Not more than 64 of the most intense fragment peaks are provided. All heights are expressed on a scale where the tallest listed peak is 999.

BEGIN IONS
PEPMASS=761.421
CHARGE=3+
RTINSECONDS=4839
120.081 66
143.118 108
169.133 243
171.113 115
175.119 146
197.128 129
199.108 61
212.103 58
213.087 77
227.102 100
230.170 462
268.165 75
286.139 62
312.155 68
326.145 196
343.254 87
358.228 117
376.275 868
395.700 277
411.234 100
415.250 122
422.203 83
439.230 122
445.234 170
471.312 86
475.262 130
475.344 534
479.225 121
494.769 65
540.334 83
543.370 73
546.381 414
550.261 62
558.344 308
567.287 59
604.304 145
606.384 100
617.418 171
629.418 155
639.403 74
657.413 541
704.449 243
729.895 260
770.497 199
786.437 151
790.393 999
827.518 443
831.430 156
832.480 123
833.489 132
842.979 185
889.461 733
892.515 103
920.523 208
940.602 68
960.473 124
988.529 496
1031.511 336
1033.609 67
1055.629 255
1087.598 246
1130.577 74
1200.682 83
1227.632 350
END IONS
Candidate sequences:
  (+229.16)-LGASVIGIDPVAENIETAQR: 0.99
Modifications: a TMT 6/10/11-plex tag on the N-terminus | Share of listed intensity explained: 34% | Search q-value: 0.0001 | From protein: Ubiquinone biosynthesis O-methyltransferase, mitochondrial (COQ3, A0A9L0R060) | Position in protein: 168-187 | Organism: Equus caballus | Precursor neutral mass: 2281.241 Da | Order not fixed by the main ion series: G2-A3, N14-I15, T17-Q19
Annotation: y1 at 175.119 | y4 at 475.262 | y5 at 604.304 | y7 at 831.430 | y8 at 960.473 | y9 at 1031.511 | y10 at 1130.577 | y11 at 1227.632 | b1 at 343.254 | b3 at 471.312 | b4 at 558.344 | b5 at 657.413 | b6 at 770.497 | b7 at 827.518 | b8 at 940.602 | b9 at 1055.629 | b4-18 at 540.334 | b5-18 at 639.403 | a5 at 629.418 | internal-PVA at 268.165 | internal-GID at 286.139 | internal-DPV at 312.155 | whole tag at 230.170

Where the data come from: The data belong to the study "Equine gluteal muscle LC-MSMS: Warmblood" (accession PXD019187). The sample derives from Equus caballus. Recorded for this sample: strain: Warmblood; material: gluteus medius muscle; mixed groups: myofibrillar myopathy and control horses in one TMT10 set; extract: RIPA buffer protein extract, tryptic peptides. Digestion protease: trypsin. Measured on Q Exactive HF.